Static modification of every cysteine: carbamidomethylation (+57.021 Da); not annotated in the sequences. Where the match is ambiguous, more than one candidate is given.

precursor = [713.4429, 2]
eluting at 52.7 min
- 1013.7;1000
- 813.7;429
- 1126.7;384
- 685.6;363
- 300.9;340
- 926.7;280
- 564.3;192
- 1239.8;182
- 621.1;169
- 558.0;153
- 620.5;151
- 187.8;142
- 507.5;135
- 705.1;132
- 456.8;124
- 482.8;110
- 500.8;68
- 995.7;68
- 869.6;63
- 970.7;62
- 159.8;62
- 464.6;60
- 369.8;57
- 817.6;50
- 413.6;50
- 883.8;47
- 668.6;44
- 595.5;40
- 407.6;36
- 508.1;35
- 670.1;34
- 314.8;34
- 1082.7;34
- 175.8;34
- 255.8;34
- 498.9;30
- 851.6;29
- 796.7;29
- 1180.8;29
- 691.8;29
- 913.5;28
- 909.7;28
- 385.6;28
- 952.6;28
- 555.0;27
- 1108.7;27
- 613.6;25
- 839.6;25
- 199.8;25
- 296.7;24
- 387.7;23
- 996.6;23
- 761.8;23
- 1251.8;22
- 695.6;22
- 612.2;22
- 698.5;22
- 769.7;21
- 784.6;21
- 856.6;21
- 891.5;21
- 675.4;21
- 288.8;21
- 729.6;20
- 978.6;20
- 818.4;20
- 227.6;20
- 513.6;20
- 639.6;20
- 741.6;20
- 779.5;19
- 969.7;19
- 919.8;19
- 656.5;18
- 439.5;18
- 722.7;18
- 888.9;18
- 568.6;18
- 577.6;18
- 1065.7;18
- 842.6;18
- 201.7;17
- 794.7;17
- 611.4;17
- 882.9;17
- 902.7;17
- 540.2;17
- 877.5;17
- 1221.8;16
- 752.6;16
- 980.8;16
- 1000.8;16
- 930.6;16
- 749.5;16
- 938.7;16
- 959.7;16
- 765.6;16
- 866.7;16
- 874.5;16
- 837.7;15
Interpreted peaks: 685.6 y_6, 813.7 y_7, 926.7 y_8, 1013.7 y_9, 507.5 y_9^2, 1126.7 y_10, 564.3 y_10^2, 1239.8 y_11, 620.5 y_11^2, 670.1 y_12^2, 413.6 b_4, 613.6 b_6, 869.6 b_8, 970.7 b_9, 1180.8 b_11, 1251.8 b_12, 668.6 y_6-17, 796.7 y_7-17, 909.7 y_8-17, 995.7 y_9-18, 1108.7 y_10-18, 595.5 b_6-18, 851.6 b_8-18, 952.6 b_9-18
Putative IDs:
1) SVLISLKQTPLAR 0.99
Mods: none | Chemical formula: C64H116N18O18 | Calculated mass: 1424.8715 Da | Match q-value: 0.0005 | Protein match: Clathrin light chain (CLTB, A0A6J0TED3) | Protein positions: 217-229 | Protein's organism: Pogona vitticeps | Neutral mass: 1424.871 Da

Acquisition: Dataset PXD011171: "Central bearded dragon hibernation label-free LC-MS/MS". The sample analysed here came from Pogona vitticeps. Cleaved with trypsin. Acquired on Orbitrap Fusion Lumos. Expect fragment mass errors of up to 0.5 m/z.